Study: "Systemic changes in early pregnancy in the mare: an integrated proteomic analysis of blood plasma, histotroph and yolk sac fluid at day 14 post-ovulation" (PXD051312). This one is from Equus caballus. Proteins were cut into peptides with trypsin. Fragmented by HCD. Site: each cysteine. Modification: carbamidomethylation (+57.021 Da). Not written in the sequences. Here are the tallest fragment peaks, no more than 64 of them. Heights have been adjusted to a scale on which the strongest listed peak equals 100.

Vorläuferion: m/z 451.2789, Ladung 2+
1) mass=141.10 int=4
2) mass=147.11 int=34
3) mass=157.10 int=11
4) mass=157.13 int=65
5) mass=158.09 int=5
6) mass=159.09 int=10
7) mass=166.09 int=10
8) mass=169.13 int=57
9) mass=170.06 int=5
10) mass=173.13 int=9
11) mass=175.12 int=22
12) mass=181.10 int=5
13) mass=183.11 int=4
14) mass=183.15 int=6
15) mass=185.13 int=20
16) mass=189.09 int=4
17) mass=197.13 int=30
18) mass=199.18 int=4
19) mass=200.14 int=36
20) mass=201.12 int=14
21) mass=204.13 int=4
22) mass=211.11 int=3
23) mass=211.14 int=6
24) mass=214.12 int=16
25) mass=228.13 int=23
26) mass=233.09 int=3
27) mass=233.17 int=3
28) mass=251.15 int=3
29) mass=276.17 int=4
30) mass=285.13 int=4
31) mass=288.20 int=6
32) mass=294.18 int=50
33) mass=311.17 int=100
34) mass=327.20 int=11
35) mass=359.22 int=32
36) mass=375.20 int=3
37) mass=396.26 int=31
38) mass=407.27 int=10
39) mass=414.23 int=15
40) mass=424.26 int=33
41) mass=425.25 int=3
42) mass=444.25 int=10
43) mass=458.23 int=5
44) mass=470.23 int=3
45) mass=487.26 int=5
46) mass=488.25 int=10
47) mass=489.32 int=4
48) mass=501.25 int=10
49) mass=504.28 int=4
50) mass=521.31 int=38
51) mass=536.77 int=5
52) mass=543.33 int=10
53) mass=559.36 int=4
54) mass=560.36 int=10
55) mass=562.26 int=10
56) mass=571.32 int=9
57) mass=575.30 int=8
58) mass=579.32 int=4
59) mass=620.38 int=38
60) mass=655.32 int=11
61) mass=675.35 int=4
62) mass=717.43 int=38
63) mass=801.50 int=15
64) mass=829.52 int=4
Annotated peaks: 147.11 = y1; 294.18 = y2; 407.27 = y3; 521.31 = y4; 620.38 = y5; 717.43 = y6; 359.22 = y6++; 185.13 = b2; 276.17 = y2-H2O; 504.28 = y4-NH3; 157.13 = a2; 311.17 = internal PVN; 327.20 = internal VNI; 375.20 = internal NIF; 424.26 = internal PVNI; 571.32 = internal PVNIF
Candidates:
* LAPVNIFK	99%
Elemental formula: C44H72N10O10; Calculated monoisotopic mass: 900.5433 Da; Mass error: -0.0 ppm; Intensity explained: 50%; Bond coverage: 6 of 7; Protein's organism: Equus caballus